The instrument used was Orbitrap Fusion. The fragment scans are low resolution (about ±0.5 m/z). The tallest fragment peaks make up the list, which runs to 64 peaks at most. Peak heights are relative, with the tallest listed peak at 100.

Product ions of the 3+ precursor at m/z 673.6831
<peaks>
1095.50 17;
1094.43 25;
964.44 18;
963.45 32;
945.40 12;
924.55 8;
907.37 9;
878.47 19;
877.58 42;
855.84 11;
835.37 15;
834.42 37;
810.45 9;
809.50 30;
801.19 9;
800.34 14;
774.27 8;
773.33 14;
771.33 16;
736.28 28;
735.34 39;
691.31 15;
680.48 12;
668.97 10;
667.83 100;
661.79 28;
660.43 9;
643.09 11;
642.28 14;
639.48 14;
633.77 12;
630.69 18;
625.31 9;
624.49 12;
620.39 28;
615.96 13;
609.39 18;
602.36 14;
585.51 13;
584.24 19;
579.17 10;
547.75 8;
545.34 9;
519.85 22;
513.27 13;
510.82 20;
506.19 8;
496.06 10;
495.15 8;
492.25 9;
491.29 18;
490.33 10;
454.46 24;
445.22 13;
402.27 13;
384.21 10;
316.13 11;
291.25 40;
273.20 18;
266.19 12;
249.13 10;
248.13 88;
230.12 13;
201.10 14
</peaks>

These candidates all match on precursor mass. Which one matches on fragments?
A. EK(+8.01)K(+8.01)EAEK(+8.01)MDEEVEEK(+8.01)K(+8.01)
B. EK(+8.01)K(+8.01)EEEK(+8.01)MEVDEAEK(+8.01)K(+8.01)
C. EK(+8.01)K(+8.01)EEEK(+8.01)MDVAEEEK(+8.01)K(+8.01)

Result: B, EK(+8.01)K(+8.01)EEEK(+8.01)MEVDEAEK(+8.01)K(+8.01).

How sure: 0.99
Peak assignments: 248.13 [b2-H2O], 266.19 [b2 or b4^2], 273.20 [y2-H2O], 291.25 [y2], 384.21 [b3-H2O], 402.27 [b3], 491.29 [y4], 513.27 [b4-H2O], 519.85 [b8-H2O^2], 547.75 [y9^2], 602.36 [y5-H2O], 615.96 [y10^2], 620.39 [y5], 642.28 [b5-H2O], 660.43 [b5], 667.83 [parent-H2O^3], 680.48 [y11^2], 691.31 [b11-H2O^2], 735.34 [y6], 771.33 [b6-H2O], 800.34 [b13^2 or y13-H2O^2], 809.50 [y13^2], 834.42 [y7], 835.37 [y7 13C], 877.58 [y14^2], 963.45 [y8], 964.44 [y8 13C], 1094.43 [y9], 1095.50 [y9 13C]